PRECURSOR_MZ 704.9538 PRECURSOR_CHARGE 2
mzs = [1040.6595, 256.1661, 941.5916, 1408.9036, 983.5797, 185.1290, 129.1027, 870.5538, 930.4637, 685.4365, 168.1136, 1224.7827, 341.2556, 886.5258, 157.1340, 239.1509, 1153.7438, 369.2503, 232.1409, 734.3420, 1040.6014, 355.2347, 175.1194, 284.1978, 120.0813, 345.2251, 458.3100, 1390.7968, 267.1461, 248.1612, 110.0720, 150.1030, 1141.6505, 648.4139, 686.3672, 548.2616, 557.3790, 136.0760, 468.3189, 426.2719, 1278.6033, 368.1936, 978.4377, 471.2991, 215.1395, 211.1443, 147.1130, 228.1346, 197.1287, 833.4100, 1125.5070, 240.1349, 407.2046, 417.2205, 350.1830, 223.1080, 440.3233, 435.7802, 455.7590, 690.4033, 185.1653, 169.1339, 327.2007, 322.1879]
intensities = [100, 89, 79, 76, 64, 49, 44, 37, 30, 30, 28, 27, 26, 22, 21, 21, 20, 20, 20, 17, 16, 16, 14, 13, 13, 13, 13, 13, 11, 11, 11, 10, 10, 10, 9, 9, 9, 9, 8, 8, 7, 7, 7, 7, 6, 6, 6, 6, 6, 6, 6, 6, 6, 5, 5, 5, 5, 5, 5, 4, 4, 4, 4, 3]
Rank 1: LAAIVAK(cam)QVLLGR, 90%
Modifications: carbamidomethylation on K7; Precursor error: +0.3 ppm; Share of listed intensity explained: 60%; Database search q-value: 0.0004; Order not shown by the fragments: none
Marked peaks:
  175.1194 y1
  232.1409 y2
  345.2251 y3
  458.3100 y4
  557.3790 y5
  685.4365 y6
  870.5538 y7
  435.7802 y7++
  941.5916 y8
  471.2991 y8++
  1040.6595 y9
  1153.7438 y10
  1224.7827 y11
  648.4139 y12++
  185.1290 b2
  256.1661 b3
  369.2503 b4
  468.3189 b5
  157.1340 a2
  341.2556 a4
  440.3233 a5
  1408.9036 precursor
  228.1346 int(QV)
  284.1978 int(AIV)
  355.2347 int(AAIV)

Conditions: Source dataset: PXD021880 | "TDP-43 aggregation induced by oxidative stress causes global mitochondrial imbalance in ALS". This sample is of Mus musculus origin. The peptides come from proteins digested with trypsin. The instrument in this experiment was Q Exactive HF. Peaks come from MaxQuant's processed lists, in which most multiply charged fragments are given as 1+.